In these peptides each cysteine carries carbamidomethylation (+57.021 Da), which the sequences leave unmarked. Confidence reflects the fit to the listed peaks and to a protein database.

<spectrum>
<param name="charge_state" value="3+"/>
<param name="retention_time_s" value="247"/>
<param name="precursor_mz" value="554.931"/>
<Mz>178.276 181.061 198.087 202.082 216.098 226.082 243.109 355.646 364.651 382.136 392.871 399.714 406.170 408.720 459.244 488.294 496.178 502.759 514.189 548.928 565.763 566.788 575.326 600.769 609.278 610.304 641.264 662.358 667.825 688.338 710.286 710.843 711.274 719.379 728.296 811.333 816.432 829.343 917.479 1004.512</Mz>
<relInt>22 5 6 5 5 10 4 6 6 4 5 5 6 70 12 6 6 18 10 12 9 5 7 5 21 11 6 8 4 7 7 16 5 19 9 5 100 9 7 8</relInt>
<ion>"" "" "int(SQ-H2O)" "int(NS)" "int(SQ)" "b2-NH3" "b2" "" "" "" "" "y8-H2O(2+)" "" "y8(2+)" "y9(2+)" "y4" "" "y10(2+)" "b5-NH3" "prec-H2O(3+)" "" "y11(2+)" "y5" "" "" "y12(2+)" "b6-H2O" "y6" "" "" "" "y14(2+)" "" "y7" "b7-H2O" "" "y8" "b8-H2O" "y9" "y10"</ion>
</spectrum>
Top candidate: QNSNSQSTPGSSGQRK (99%)
Monoisotopic mass: 1661.7717 Da | Explained intensity: 75% | Cleavages seen: 10 of 15 | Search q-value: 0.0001 | Observed mass: 1661.771 Da | Stretches of unproven order: Q1-N2, S3-N4, G13-K16

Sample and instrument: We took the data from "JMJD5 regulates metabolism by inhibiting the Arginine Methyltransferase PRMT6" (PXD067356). Species listed for the study: Homo sapiens and Mus musculus. Experimental condition: genotype: JMJD5 wild type. Digestion: trypsin. How were the spectra acquired? On Orbitrap Fusion Lumos, using HCD.